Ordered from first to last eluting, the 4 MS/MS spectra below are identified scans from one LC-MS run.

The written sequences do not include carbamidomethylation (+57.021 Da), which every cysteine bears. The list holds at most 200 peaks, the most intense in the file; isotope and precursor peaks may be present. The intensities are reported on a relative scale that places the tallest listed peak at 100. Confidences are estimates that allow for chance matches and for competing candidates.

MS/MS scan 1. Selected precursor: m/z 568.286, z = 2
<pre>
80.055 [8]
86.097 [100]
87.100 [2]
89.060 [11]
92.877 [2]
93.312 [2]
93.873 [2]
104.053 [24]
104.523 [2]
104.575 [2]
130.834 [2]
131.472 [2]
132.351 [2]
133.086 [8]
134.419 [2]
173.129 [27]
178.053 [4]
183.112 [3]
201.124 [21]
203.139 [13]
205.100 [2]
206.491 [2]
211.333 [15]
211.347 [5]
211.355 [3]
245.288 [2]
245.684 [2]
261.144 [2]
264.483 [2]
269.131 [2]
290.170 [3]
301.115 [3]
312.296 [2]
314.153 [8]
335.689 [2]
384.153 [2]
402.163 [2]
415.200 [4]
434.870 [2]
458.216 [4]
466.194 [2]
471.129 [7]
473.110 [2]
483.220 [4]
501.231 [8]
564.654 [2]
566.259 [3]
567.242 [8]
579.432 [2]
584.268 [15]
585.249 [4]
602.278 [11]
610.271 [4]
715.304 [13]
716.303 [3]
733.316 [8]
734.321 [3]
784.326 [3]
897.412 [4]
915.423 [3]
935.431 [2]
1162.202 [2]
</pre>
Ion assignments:
86.10 L/I immonium
87.10 L/I immonium isotope
104.05 M immonium
173.13 int(TV-CO)
183.11 int(TV-H2O)
201.12 int(TV)
203.14 y2
290.17 y3
301.12 b3
384.15 b4-H2O
402.16 b4
483.22 b5-H2O
501.23 b5
584.27 b6-H2O
585.25 b6-NH3
602.28 b6
715.30 b7-H2O
716.30 b7-H2O isotope
733.32 b7
734.32 b7 isotope
915.42 b9-H2O
Peptide: QGDTVTMISLA
ID confidence: 0.99

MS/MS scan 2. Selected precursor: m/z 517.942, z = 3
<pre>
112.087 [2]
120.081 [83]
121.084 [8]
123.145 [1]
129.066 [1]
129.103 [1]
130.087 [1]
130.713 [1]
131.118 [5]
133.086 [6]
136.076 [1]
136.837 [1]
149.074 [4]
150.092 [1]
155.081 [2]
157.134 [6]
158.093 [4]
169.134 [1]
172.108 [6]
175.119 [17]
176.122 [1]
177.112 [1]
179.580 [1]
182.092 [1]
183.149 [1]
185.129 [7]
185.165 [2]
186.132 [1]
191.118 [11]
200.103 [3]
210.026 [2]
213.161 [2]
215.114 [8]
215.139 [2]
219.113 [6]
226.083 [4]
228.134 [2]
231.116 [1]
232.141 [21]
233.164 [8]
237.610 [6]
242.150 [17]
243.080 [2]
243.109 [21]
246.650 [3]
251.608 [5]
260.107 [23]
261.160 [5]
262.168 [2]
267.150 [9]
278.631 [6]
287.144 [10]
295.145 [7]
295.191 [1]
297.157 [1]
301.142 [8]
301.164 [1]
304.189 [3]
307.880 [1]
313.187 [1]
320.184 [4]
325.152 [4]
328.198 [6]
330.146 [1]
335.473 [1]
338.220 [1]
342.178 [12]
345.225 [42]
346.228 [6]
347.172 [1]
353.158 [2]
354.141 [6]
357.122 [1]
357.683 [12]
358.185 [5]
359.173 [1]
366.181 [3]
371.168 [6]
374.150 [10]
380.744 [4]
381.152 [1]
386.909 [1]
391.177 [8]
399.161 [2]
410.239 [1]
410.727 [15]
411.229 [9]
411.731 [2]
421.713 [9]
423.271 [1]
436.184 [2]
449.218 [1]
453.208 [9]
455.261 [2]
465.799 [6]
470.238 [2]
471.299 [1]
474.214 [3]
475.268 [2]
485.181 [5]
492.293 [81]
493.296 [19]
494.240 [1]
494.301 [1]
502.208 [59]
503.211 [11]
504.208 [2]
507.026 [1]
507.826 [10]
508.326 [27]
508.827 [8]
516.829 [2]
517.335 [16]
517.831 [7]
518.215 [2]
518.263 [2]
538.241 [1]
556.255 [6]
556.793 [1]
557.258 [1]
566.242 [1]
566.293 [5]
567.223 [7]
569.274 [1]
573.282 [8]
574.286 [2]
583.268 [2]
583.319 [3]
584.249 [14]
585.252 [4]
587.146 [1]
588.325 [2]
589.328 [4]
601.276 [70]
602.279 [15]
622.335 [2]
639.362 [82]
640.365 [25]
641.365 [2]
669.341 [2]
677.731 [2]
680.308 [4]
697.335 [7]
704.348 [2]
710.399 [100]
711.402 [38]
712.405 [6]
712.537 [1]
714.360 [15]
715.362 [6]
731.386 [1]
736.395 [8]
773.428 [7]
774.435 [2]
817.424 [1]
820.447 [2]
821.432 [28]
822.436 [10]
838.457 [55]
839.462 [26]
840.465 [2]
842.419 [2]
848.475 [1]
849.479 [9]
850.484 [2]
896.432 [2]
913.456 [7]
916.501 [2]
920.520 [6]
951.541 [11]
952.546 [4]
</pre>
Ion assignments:
112.09 R-NH3 immonium
120.08 F immonium
121.08 F immonium isotope
158.09 y1-NH3
172.11 int(QA-CO)
175.12 y1
176.12 y1 isotope
185.17 int(VL-CO)
191.12 int(AF-CO)
200.10 int(QA)
213.16 int(VL)
215.11 y2-NH3
219.11 int(AF)
228.13 int(QV)
232.14 y2
233.16 int(FL-CO)
242.15 int(LQ)
243.08 b2-NH3
243.11 int(QN)
246.65 y4^2
260.11 b2
261.16 int(FL)
267.15 int(FF-CO)
295.15 int(FF)
313.19 int(LQA)
320.18 y5^2
328.20 y3-NH3
342.18 int(NQV)
345.23 y3
346.23 y3 isotope
347.17 int(QAF)
357.12 b3-NH3
366.18 int(AFF)
371.17 int(QNQ)
374.15 b3
455.26 int(NQVL)
470.24 int(QNQV)
474.21 a4
475.27 y4-NH3
485.18 b4-NH3
492.29 y4
493.30 y4 isotope
494.24 int(QAFF)
494.30 y4 2nd isotope
502.21 b4
503.21 b4 isotope
573.28 a5
574.29 a5 isotope
583.27 b5-H2O
584.25 b5-NH3
585.25 b5-NH3 isotope
601.28 b5
602.28 b5 isotope
622.34 y5-NH3
639.36 y5
640.37 y5 isotope
641.37 y5 2nd isotope
697.34 b6-NH3
710.40 y6
711.40 y6 isotope
712.41 y6 2nd isotope
714.36 b6
715.36 b6 isotope
821.43 y7-NH3
822.44 y7-NH3 isotope
838.46 y7
839.46 y7 isotope
840.47 y7 2nd isotope
842.42 b7
896.43 b8-NH3
913.46 b8
951.54 y8
952.55 y8 isotope
Peptide: MQNQVLQAFFLGR
ID confidence: 0.99

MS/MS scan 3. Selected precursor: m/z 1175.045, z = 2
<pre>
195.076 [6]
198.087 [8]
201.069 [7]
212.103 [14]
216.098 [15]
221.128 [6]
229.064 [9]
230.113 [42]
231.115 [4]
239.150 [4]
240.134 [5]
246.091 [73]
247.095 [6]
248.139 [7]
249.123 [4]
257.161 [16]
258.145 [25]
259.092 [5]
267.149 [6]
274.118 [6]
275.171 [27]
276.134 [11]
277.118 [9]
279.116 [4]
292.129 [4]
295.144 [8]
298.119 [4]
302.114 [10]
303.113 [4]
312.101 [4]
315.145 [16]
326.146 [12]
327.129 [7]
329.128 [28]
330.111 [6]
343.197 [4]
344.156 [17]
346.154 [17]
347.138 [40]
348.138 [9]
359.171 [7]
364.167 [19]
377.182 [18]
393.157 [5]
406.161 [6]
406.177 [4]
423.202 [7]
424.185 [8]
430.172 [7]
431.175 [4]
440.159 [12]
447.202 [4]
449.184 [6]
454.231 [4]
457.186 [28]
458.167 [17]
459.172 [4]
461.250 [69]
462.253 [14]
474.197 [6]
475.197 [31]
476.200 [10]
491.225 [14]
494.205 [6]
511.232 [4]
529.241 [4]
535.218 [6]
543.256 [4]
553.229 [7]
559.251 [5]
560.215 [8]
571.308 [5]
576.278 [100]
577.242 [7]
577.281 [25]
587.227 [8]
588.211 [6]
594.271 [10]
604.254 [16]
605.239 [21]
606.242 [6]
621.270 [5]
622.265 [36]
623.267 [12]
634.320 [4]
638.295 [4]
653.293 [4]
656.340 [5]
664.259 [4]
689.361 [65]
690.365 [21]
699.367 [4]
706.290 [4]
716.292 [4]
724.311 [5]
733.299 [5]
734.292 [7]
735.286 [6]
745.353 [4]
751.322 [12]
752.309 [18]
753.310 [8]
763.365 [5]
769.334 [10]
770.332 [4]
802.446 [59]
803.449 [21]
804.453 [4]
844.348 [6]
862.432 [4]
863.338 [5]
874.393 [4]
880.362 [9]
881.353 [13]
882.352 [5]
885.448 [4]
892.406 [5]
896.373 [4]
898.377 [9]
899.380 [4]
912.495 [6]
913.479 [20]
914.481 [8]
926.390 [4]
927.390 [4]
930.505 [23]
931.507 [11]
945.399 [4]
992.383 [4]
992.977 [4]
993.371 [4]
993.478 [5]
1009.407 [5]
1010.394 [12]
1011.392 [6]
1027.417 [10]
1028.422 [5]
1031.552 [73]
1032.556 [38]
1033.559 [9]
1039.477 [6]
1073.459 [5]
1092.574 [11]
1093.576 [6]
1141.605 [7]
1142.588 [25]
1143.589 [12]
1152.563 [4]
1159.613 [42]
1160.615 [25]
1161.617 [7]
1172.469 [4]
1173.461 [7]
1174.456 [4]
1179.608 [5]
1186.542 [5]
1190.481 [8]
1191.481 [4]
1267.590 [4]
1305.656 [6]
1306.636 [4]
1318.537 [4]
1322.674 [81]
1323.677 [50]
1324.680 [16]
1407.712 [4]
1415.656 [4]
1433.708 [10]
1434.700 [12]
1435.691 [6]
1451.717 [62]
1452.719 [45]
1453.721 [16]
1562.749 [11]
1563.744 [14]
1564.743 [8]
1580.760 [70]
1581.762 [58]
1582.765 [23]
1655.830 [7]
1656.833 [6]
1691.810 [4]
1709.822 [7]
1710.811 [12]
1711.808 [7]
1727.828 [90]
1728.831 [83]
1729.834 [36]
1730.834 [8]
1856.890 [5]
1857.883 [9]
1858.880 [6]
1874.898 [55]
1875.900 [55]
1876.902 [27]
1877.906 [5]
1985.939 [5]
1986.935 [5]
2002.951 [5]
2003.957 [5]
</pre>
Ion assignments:
198.09 int(NT-H2O)
212.10 int(TQ-H2O)
216.10 int(NT)
229.06 b2-NH3
230.11 int(TQ)
231.12 int(TQ) isotope
246.09 b2
247.10 b2 isotope
248.14 int(QF-CO)
249.12 int(FE-CO)
257.16 y2-H2O
258.15 y2-NH3
259.09 int(EE)
267.15 int(FF-CO)
274.12 int(DW-CO)
275.17 y2
276.13 int(QF)
277.12 int(FE)
292.13 int(YQ)
295.14 int(FF)
302.11 int(DW)
315.15 int(WQ)
326.15 int(NTQ-H2O)
329.13 b3-H2O
330.11 b3-NH3
343.20 int(TQL)
344.16 int(NTQ)
347.14 b3
348.14 b3 isotope
359.17 int(TQF-H2O)
377.18 int(TQF)
406.16 int(FEE)
406.18 int(FFE-H2O)
423.20 int(QFF)
424.19 int(FFE)
430.17 int(DWQ)
431.18 int(DWQ) isotope
447.20 a4
457.19 b4-H2O
458.17 b4-NH3
459.17 b4-NH3 isotope
461.25 y3
462.25 y3 isotope
475.20 b4
476.20 b4 isotope
491.23 int(NTQF)
543.26 int(LDWQ)
553.23 int(FFEE)
559.25 y4-NH3
571.31 y9-H2O^2
576.28 y4
577.28 y4 isotope
594.27 a5
604.25 b5-H2O
605.24 b5-NH3
606.24 b5-NH3 isotope
622.27 b5
623.27 b5 isotope
689.36 y5
690.37 y5 isotope
751.32 b6-H2O
752.31 b6-NH3
753.31 b6-NH3 isotope
769.33 b6
770.33 b6 isotope
802.45 y6
803.45 y6 isotope
804.45 y6 2nd isotope
880.36 b7-H2O
881.35 b7-NH3
882.35 b7-NH3 isotope
898.38 b7
899.38 b7 isotope
912.50 y7-H2O
913.48 y7-NH3
914.48 y7-NH3 isotope
930.51 y7
931.51 y7 isotope
992.98 y15-H2O^2
993.48 y15-H2O^2 isotope
1009.41 b8-H2O
1010.39 b8-NH3
1011.39 b8-NH3 isotope
1027.42 b8
1028.42 b8 isotope
1031.55 y8
1032.56 y8 isotope
1033.56 y8 2nd isotope
1141.61 y9-H2O
1142.59 y9-NH3
1143.59 y9-NH3 isotope
1159.61 y9
1160.62 y9 isotope
1161.62 y9 2nd isotope
1172.47 b9-H2O
1190.48 b9
1191.48 b9 isotope
1305.66 y10-NH3
1318.54 b10
1322.67 y10
1323.68 y10 isotope
1324.68 y10 2nd isotope
1433.71 y11-H2O
1434.70 y11-NH3
1451.72 y11
1452.72 y11 isotope
1453.72 y11 2nd isotope
1562.75 y12-H2O
1563.74 y12-NH3
1564.74 y12-NH3 isotope
1580.76 y12
1581.76 y12 isotope
1582.77 y12 2nd isotope
1709.82 y13-H2O
1710.81 y13-NH3
1711.81 y13-NH3 isotope
1727.83 y13
1728.83 y13 isotope
1729.83 y13 2nd isotope
1730.83 y13 3rd isotope
1856.89 y14-H2O
1857.88 y14-NH3
1858.88 y14-NH3 isotope
1874.90 y14
1875.90 y14 isotope
1876.90 y14 2nd isotope
1877.91 y14 3rd isotope
1985.94 y15-NH3
1986.94 y15-NH3 isotope
2002.95 y15
2003.96 y15 isotope
Peptide: MNTQFFEEYQTQLLDWQK
ID confidence: 0.99

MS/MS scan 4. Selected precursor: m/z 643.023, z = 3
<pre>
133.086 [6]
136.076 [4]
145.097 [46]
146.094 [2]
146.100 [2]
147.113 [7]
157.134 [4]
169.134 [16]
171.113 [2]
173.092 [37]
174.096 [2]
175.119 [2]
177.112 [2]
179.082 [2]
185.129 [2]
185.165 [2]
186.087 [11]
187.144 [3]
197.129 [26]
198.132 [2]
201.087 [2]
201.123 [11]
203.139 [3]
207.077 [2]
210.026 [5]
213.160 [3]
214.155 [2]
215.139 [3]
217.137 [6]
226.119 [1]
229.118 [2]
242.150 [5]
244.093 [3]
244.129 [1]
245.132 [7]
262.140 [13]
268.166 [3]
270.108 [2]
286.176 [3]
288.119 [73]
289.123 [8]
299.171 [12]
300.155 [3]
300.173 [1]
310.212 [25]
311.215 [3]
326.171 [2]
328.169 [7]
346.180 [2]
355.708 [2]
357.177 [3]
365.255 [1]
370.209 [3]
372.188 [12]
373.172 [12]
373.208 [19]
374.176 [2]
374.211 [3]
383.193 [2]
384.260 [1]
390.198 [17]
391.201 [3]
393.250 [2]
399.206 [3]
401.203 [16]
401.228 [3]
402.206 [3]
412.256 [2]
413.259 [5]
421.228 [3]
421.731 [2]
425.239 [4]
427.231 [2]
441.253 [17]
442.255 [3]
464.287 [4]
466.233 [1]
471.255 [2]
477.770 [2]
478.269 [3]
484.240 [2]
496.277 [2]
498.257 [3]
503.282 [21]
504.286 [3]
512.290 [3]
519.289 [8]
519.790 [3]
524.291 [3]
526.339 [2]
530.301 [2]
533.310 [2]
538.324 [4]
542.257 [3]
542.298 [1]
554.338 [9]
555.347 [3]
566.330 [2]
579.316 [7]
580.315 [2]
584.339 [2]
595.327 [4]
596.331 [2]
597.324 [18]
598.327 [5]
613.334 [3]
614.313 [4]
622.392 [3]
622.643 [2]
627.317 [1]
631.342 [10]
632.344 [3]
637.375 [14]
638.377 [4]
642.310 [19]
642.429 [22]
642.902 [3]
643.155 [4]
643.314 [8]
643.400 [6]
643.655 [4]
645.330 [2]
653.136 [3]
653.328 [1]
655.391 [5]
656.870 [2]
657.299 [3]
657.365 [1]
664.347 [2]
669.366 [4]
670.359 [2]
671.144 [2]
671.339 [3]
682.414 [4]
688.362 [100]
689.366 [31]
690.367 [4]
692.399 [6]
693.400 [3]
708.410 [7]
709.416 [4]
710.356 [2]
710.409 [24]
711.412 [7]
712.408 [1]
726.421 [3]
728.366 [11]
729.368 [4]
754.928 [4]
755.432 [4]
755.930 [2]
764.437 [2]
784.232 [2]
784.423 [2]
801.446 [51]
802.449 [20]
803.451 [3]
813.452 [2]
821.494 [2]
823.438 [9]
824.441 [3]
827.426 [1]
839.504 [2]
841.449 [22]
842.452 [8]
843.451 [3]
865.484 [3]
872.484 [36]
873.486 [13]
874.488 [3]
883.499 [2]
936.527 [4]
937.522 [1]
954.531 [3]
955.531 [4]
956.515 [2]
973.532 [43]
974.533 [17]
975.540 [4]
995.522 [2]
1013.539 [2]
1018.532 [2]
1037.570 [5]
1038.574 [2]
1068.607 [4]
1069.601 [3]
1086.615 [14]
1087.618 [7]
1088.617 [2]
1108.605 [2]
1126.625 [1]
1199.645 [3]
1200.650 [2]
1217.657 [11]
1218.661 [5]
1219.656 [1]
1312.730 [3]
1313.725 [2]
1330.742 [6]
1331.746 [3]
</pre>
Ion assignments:
145.10 a2
146.10 a2 isotope
147.11 y1
157.13 int(AL-CO)
169.13 int(PV-CO)
171.11 int(LG)
173.09 b2
174.10 b2 isotope
185.13 int(AL)
185.17 int(VL-CO)
186.09 int(GQ)
187.14 int(LT-CO)
197.13 int(PV)
198.13 int(PV) isotope
201.12 int(DI-CO)
213.16 int(VL)
214.16 int(QI-CO)
215.14 int(LT)
217.14 int(LM-CO)
229.12 int(DI)
242.15 int(QI)
244.09 int(QD)
244.13 y2-H2O
245.13 int(LM)
262.14 y2
268.17 int(LTA-H2O)
270.11 b3-H2O
286.18 int(LTA)
288.12 b3
289.12 b3 isotope
299.17 int(LGQ)
300.16 int(ADI)
300.17 int(LGQ) isotope
310.21 int(IPV)
311.22 int(IPV) isotope
326.17 int(DIP)
328.17 int(MLT-H2O)
346.18 int(MLT)
357.18 int(IQD)
370.21 int(QIQ)
372.19 y3-H2O
373.17 y3-NH3
373.21 a4
374.18 y3-NH3 isotope
374.21 a4 isotope
383.19 b4-H2O
390.20 y3
391.20 y3 isotope
401.20 b4
401.23 y7^2
402.21 b4 isotope
412.26 int(LGQI)
425.24 int(DIPV)
427.23 int(GQIQ)
441.25 int(PVLM)
442.26 int(PVLM) isotope
478.27 y9-H2O^2
498.26 b5
503.28 y4
504.29 y4 isotope
554.34 int(PVLML)
579.32 b6-H2O
580.32 b6-H2O isotope
597.32 b6
598.33 b6 isotope
613.33 y5-H2O
614.31 y5-NH3
631.34 y5
632.34 y5 isotope
656.87 y12-H2O^2
671.34 y6-NH3
682.41 a7
688.36 y6
689.37 y6 isotope
690.37 y6 2nd isotope
692.40 b7-H2O
693.40 b7-H2O isotope
710.41 b7
711.41 b7 isotope
754.93 y14-H2O^2
755.43 y14-H2O^2 isotope
755.93 y14-H2O^2 2nd isotope
784.42 y7-NH3
801.45 y7
802.45 y7 isotope
803.45 y7 2nd isotope
813.45 a8
823.44 b8-H2O
824.44 b8-H2O isotope
841.45 b8
842.45 b8 isotope
843.45 b8 2nd isotope
872.48 y8
873.49 y8 isotope
874.49 y8 2nd isotope
936.53 b9-H2O
954.53 b9
955.53 b9 isotope
973.53 y9
974.53 y9 isotope
975.54 y9 2nd isotope
1037.57 b10-H2O
1038.57 b10-H2O isotope
1068.61 y10-H2O
1069.60 y10-H2O isotope
1086.62 y10
1087.62 y10 isotope
1088.62 y10 2nd isotope
1108.61 b11-H2O
1126.63 b11
1199.65 y11-H2O
1200.65 y11-H2O isotope
1217.66 y11
1218.66 y11 isotope
1219.66 y11 2nd isotope
1312.73 y12-H2O
1313.73 y12-H2O isotope
1330.74 y12
1331.75 y12 isotope
Peptide: TADIPVLMLTALGQIQDK
ID confidence: 0.99

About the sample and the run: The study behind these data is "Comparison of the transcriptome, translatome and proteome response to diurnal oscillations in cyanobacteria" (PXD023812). Biological source: Synechocystis sp. PCC 6803 substr. GT-I. The sample: strain: PCC 6803 substrain GT-I; material: cells; medium: BG-11; setting: turbidostat photobioreactor, artificial day-night light regime, 7% CO2. The proteins had been digested by trypsin. Fragmentation by HCD; spectra measured on Q Exactive HF.